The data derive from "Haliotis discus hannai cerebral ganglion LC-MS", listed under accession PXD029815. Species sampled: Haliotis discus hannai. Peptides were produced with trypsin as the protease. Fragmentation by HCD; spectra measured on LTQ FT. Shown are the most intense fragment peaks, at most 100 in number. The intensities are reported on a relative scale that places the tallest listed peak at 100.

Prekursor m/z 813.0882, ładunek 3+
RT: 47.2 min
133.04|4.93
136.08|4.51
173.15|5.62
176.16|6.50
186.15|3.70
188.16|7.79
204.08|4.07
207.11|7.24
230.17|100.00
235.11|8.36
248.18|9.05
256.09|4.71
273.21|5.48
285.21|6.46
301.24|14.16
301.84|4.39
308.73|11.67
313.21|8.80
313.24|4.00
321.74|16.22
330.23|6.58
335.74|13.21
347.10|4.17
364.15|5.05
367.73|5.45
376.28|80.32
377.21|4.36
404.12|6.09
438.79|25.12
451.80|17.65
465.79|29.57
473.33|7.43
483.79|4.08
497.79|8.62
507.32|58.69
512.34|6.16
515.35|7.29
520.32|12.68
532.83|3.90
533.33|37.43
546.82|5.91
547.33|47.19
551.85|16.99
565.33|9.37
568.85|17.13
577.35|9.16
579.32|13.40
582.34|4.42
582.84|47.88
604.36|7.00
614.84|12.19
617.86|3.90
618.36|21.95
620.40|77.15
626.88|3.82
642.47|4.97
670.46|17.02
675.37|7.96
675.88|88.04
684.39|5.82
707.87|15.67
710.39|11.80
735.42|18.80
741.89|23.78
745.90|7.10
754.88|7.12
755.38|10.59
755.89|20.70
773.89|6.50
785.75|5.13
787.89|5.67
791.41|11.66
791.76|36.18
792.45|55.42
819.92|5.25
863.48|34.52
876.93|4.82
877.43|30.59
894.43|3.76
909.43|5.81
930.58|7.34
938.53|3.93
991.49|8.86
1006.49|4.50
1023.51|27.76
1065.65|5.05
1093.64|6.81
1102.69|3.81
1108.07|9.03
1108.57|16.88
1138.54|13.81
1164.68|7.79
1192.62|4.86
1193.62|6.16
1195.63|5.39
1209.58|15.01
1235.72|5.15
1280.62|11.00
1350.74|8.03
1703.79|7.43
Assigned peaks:
376.28 → y1 +K[TMT6plex]
507.32 → y2 +M
620.40 → y3 +L
735.42 → y4 +D
792.45 → y5 +G
863.48 → y6 +A
1023.51 → y7 +C[Carbamidomethyl]
1138.54 → y8 +D
1209.58 → y9 +A
1280.62 → y10 +A
1703.79 → y13 +PYY
377.21 → b1 +[TMT6plex]-M[Oxidation]
367.73 → b2 2+ +K[TMT6plex]
497.79 → b4 2+ +PY
579.32 → b5 2+ +Y
614.84 → b6 2+ +A
707.87 → b8 2+ +AD
787.89 → b9 2+ +C[Carbamidomethyl]
909.43 → b12 2+ +AGD
1006.49 → y7-NH3
670.46 → b2-CH4SO
930.58 → b4-CH4SO
1093.64 → b5-CH4SO
1164.68 → b6-CH4SO
1235.72 → b7-CH4SO
1350.74 → b8-CH4SO
791.76 → p-CH4SO 3+
347.10 → internal-ADC[Carbamidomethyl]
404.12 → internal-DC[Carbamidomethyl]AG
133.04 → immonium C(cam)
136.08 → immonium Y
230.17 → whole tag
Peptide matches: {"[TMT6plex]-M[Oxidation]K[TMT6plex]PYYAADC[Carbamidomethyl]AGDLMK[TMT6plex]": "99%"}
Modified residues: a TMT 6/10/11-plex tag on the N-terminus, oxidation on M1, a TMT 6/10/11-plex tag on K2, carbamidomethylation on C9 and a TMT 6/10/11-plex tag on K15 | Elemental formula: C99[13C]12H176N21[15N]3O30S3 | Mass error: -1.3 ppm | Matched intensity: 46% | Cleavages seen: 13 of 14 | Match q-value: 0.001 | Source protein: Hemocyanin type 1 (A0A7R6RYX0) | Position in protein: 3147-3161